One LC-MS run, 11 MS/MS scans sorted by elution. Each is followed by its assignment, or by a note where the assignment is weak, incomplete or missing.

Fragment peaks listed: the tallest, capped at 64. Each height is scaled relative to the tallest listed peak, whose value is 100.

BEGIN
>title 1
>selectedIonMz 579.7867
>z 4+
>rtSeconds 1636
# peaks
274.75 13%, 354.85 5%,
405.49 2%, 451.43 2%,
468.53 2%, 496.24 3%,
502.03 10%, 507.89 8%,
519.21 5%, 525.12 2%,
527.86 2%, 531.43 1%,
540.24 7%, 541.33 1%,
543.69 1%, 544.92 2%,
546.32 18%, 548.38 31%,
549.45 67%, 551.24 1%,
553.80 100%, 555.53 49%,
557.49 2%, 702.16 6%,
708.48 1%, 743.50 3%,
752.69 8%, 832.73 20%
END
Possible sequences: unassigned

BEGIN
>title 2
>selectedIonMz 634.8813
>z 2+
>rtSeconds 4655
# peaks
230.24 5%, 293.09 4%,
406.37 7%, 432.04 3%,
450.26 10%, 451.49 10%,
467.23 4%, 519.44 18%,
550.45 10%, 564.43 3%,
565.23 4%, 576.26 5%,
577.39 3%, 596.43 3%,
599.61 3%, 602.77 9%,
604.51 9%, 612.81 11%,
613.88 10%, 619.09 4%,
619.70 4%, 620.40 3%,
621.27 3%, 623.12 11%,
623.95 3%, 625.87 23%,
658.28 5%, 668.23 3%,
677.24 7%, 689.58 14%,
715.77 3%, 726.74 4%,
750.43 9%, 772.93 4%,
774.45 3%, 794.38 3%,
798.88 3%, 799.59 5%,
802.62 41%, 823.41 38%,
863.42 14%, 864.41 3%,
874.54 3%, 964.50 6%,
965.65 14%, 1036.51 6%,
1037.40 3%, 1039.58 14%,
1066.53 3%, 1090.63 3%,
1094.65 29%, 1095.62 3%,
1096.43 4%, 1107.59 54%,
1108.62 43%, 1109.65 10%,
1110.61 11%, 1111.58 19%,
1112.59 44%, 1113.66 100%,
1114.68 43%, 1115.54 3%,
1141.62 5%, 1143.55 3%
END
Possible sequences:
  [TMTpro]-TLIGIYER, probability 98%
Elemental formula: C52[13C]7H98N12[15N]2O16 | Intensity explained: 26% | Species: Mus musculus | Order not fixed by the main ion series: I3-G4
Marked peaks: 467.23 y3, 750.43 y6, 863.42 y7, 406.37 b1, 519.44 b2, 689.58 b4, 802.62 b5, 965.65 b6, 1094.65 b7, 450.26 y3-NH3, 620.40 y5-NH3, 604.51 a3, 625.87 prec-H2O++, 864.41 y7 iso1, 1095.62 b7 iso1

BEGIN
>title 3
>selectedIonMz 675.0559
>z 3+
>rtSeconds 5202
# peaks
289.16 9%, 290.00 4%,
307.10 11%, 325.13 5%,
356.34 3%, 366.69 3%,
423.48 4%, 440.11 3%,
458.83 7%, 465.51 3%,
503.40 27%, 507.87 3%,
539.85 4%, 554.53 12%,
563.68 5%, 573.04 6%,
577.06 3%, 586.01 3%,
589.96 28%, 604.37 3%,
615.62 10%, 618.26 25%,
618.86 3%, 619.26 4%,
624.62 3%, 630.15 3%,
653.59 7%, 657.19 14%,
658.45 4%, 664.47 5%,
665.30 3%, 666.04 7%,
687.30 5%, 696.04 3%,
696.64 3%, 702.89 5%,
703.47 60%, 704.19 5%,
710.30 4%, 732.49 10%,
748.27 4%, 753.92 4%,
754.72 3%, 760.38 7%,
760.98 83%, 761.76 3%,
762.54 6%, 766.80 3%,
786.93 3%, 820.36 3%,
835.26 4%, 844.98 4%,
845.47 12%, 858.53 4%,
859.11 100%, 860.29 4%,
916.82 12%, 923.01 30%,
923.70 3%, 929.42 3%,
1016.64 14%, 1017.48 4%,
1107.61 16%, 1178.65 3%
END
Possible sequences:
  [TMTpro]-VTVAGLAGK[TMTpro]DPVQC[Carbamidomethyl], probability 99%
Elemental formula: C76[13C]14H153N19[15N]4O26S | Intensity explained: 66% | Species: Mus musculus | Order not fixed by the main ion series: V1-V3, A4-G5, G8-K9, P11-V12
Marked peaks: 307.10 y2, 503.40 y4, 618.26 y5, 1107.61 y7, 554.53 y7++, 1178.65 y8, 589.96 y8++, 604.37 b3, 732.49 b5, 845.47 b6, 458.83 b7++, 703.47 b9++, 760.98 b10++, 859.11 b12++, 923.01 b13++, 289.16 y2-H2O

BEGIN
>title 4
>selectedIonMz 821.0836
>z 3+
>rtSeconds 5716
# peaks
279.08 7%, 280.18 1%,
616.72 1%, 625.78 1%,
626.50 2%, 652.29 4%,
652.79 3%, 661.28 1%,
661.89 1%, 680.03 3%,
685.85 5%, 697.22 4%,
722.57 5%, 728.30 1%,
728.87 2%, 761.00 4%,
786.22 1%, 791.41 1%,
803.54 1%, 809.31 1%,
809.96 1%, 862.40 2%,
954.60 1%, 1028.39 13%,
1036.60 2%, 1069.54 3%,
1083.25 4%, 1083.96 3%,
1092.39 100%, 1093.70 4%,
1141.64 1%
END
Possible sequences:
  [TMTpro]-LGEMWNNTAADDK[TMTpro]QPY, probability 90%
Elemental formula: C96[13C]14H167N23[15N]4O34S | Intensity explained: 72% | Species: Mus musculus | Order not fixed by the main ion series: L1-A10, D11-K13, P15-Y16
Marked peaks: 279.08 y2, 1069.54 y6, 697.22 b10++, 1028.39 b13++, 1092.39 b14++, 652.29 b9-H2O++, 1083.25 b14-H2O++

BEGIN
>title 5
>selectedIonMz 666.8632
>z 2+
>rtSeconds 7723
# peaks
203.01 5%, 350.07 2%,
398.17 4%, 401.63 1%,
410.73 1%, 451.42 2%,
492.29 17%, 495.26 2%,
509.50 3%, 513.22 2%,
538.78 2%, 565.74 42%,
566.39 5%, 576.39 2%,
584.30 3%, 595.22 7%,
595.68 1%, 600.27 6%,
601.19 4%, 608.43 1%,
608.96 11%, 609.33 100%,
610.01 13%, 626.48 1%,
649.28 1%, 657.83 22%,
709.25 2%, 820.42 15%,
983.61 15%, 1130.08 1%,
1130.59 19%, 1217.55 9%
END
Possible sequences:
  [TMTpro]-GFPTIYFSP, probability 99%
Elemental formula: C60[13C]7H94N10[15N]2O16 | Intensity explained: 32% | Species: Mus musculus | Order not fixed by the main ion series: G1-I5
Marked peaks: 203.01 y2, 350.07 y3, 820.42 b5, 983.61 b6, 1130.59 b7, 1217.55 b8, 492.29 b2-NH3 or b6++, 657.83 prec-H2O++

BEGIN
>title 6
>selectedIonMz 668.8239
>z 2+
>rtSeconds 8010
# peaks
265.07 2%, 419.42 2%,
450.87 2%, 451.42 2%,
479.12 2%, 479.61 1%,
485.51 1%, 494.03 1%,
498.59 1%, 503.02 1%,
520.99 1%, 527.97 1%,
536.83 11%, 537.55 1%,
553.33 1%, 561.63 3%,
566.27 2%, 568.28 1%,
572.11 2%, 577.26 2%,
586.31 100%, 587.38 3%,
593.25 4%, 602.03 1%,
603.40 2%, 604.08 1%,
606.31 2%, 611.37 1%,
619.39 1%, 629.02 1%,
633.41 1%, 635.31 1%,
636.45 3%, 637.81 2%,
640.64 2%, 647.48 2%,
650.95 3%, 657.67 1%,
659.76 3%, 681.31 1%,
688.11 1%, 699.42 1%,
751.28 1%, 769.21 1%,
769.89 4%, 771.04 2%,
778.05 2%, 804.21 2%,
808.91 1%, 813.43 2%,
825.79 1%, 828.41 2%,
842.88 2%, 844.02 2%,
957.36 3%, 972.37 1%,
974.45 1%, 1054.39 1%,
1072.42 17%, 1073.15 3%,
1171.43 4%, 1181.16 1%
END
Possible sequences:
  [TMTpro]-NFDFEDVF, probability 90%
Elemental formula: C57[13C]7H86N10[15N]2O19 | Intensity explained: 17% | Species: Mus musculus | Order not fixed by the main ion series: N1-F4
Marked peaks: 828.41 b4, 957.36 b5, 1072.42 b6, 536.83 b6++, 1171.43 b7, 659.76 prec-H2O++

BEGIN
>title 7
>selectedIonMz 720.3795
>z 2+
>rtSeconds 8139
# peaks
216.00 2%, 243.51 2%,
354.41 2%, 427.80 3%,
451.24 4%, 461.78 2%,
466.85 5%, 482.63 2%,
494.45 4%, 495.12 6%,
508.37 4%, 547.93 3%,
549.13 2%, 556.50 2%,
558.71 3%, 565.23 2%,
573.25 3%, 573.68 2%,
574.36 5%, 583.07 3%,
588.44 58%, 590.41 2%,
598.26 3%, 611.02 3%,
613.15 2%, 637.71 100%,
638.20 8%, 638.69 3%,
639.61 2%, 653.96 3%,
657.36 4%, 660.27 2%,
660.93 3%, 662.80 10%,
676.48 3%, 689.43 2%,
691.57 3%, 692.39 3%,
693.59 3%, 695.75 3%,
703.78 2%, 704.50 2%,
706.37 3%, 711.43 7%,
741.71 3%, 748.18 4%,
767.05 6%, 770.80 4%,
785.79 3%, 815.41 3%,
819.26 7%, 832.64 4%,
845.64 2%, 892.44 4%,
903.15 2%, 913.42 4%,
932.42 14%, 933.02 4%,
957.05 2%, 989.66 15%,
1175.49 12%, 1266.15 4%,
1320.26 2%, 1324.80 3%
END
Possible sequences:
  [TMTpro]-GADEAALGWVF, probability 90%
Elemental formula: C61[13C]7H99N13[15N]2O19 | Intensity explained: 18% | Species: Mus musculus | Order not fixed by the main ion series: G1-D3, E4-A5, V10-F11
Marked peaks: 451.24 y3, 508.37 y4, 892.44 y8, 748.18 b5, 819.26 b6, 932.42 b7, 989.66 b8, 1175.49 b9, 711.43 prec-H2O++

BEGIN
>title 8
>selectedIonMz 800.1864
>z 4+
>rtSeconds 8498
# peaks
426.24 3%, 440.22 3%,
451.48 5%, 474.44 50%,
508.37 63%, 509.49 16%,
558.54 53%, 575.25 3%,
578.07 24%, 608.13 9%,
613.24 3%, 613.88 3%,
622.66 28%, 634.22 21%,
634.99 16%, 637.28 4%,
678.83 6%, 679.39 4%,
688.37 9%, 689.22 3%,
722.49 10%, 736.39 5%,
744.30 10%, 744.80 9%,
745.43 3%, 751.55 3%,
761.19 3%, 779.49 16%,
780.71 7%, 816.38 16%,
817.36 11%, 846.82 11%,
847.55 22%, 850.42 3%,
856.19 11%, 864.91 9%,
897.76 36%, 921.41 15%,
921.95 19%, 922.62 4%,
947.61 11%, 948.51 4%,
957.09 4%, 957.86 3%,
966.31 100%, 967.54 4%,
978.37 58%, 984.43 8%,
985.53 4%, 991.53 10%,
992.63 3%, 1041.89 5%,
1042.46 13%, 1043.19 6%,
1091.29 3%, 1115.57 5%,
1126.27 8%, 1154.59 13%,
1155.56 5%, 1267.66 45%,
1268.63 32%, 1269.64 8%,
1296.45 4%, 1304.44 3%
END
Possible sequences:
  [TMTpro]-LLTFPDYLPC[Carbamidomethyl]SVMLQPAPQDVGK[TMTpro], probability 99%
Elemental formula: C134[13C]14H235N29[15N]4O40S2 | Intensity explained: 69% | Species: Mus musculus | Order not fixed by the main ion series: L1-F4, P5-D6, P9-V12, P16-A17
Marked peaks: 451.48 y1, 508.37 y2, 722.49 y4, 850.42 y5, 947.61 y6, 474.44 y6++, 1115.57 y8, 558.54 y8++, 622.66 y9++, 744.30 y11++, 966.31 y15++, 779.49 b4, 991.53 b6, 1154.59 b7, 578.07 b7++, 1267.66 b8, 856.19 b12++, 921.95 b13++, 978.37 b14++, 1042.46 b15++, 1126.27 b17++, 1296.45 b20++, 751.55 a4, 509.49 y2 iso1, 948.51 y6 iso1, 992.63 b6 iso1, 1155.56 b7 iso1, 1268.63 b8 iso1

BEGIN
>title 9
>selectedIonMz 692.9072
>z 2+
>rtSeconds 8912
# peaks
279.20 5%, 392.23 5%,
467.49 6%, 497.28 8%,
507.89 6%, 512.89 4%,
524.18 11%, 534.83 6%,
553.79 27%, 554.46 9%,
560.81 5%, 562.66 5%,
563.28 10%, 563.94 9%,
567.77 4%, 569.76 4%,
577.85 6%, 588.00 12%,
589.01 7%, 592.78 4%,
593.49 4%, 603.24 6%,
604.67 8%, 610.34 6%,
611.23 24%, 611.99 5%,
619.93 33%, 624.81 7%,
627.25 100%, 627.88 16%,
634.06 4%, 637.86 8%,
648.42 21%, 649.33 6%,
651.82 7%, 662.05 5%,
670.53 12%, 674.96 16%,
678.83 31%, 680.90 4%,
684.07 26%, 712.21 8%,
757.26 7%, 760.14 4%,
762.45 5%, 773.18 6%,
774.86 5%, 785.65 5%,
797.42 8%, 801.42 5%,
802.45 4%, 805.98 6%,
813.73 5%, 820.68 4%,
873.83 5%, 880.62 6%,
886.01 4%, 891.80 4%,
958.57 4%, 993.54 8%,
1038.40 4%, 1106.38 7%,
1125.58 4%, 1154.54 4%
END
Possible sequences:
  [TMTpro]-YIESPVLFL, probability 50%
Marked peaks: 392.23 y3, 588.00 y5, 674.96 y6, 993.54 b6, 1106.38 b7, 563.28 b2-H2O

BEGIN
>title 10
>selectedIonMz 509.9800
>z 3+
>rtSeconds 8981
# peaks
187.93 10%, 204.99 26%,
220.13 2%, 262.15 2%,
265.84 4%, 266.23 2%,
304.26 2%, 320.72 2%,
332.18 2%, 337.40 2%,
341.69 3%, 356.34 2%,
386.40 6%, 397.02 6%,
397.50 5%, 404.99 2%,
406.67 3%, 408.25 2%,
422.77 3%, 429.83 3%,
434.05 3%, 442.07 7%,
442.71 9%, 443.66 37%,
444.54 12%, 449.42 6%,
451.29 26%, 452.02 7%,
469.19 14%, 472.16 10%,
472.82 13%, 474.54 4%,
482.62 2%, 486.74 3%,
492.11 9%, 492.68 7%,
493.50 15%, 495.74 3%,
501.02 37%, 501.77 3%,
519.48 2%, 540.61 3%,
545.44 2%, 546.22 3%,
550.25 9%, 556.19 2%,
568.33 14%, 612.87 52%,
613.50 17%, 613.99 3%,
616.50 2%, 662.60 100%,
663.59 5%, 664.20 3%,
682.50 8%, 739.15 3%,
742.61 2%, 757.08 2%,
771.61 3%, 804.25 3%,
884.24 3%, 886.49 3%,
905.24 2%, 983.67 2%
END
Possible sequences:
  [TMTpro]-AIGPQLVQLVW, probability 85%
Elemental formula: C67[13C]7H119N15[15N]2O17 | Intensity explained: 37% | Species: Mus musculus | Order not fixed by the main ion series: A1-G3, P4-Q5, Q8-L9
Marked peaks: 204.99 y1, 304.26 y2, 545.44 y4, 546.22 b3, 771.61 b5, 442.71 b6++, 983.67 b7, 612.87 b9++, 662.60 b10++, 492.11 b7++ or y8++

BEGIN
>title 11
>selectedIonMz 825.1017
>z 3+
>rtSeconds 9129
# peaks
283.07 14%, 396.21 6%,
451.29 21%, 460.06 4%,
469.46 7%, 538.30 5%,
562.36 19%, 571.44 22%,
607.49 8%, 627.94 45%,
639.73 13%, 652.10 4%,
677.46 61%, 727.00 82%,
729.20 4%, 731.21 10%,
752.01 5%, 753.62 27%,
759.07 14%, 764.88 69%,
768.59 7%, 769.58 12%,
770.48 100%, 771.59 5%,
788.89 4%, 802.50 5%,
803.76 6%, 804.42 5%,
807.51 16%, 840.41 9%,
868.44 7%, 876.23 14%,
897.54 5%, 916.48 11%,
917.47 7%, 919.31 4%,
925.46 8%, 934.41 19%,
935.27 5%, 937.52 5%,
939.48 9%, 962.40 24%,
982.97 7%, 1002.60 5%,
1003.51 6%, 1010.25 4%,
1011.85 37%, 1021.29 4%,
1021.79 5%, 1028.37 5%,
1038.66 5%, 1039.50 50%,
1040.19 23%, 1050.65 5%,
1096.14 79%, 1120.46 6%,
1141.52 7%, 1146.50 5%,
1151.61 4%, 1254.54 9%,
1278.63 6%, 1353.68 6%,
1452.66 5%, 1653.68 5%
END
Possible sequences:
  [TMTpro]-YSPDC[Carbamidomethyl]TIIVVSNPVDILTY, probability 90%
Elemental formula: C106[13C]7H178N22[15N]2O35S | Intensity explained: 57% | Species: Mus musculus | Order not fixed by the main ion series: Y1-T6
Marked peaks: 283.07 y2, 396.21 y3, 934.41 y8, 1021.29 y9, 1120.46 y10, 1028.37 b6, 1141.52 b7, 571.44 b7++, 1254.54 b8, 627.94 b8++, 1353.68 b9, 677.46 b9++, 1452.66 b10, 727.00 b10++, 770.48 b11++, 1653.68 b12, 876.23 b13++, 925.46 b14++, 982.97 b15++, 1039.50 b16++, 1096.14 b17++, 1146.50 b18++, 802.50 y7-H2O, 916.48 y8-H2O or b14-H2O++, 935.27 y8 iso1

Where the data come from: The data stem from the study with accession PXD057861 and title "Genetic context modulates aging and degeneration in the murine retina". This sample is of Mus musculus origin. Digestion was done with trypsin. Precursors were fragmented using CID; instrument: Orbitrap Eclipse. Fragment tolerance: 0.5 m/z.